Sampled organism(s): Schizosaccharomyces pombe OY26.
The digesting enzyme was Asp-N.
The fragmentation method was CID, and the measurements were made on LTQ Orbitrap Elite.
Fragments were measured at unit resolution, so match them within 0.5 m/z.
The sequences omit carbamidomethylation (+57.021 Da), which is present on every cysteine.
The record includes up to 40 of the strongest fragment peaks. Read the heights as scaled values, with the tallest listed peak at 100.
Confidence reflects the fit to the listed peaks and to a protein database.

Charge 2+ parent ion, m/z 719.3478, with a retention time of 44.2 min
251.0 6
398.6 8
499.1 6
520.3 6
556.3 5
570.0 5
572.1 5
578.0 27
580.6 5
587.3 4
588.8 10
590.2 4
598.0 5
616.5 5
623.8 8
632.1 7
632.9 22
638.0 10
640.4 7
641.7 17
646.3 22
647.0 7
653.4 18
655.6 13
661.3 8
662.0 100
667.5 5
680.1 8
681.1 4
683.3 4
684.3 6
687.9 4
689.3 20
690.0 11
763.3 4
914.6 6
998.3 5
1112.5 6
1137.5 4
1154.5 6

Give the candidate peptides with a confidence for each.
DYAYERSLRHQ - 99%

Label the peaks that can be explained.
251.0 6 a2
398.6 8 y6^2
499.1 6 ?
520.3 6 ?
556.3 5 ?
570.0 5 ?
572.1 5 ?
578.0 27 b9^2
580.6 5 ?
587.3 4 ?
588.8 10 ?
590.2 4 ?
598.0 5 ?
616.5 5 ?
623.8 8 ?
632.1 7 ?
632.9 22 ?
638.0 10 ?
640.4 7 y5
641.7 17 ?
646.3 22 b10^2
647.0 7 ?
653.4 18 ?
655.6 13 ?
661.3 8 ?
662.0 100 y10^2
667.5 5 ?
680.1 8 ?
681.1 4 ?
683.3 4 ?
684.3 6 ?
687.9 4 ?
689.3 20 ?
690.0 11 ?
763.3 4 ?
914.6 6 ?
998.3 5 b8
1112.5 6 ?
1137.5 4 b9-17
1154.5 6 b9

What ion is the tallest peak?
m/z 662.0 corresponds to y10^2, i.e. the last 10 residues (YAYERSLRHQ), charge 2+.

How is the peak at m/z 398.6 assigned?
The signal at m/z 398.6 corresponds to y6^2, namely the last 6 residues (RSLRHQ), charge 2+.

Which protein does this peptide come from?
AMP deaminase (ada1, P50998), residues 48 to 58.

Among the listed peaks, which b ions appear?
b8, b9 and b10.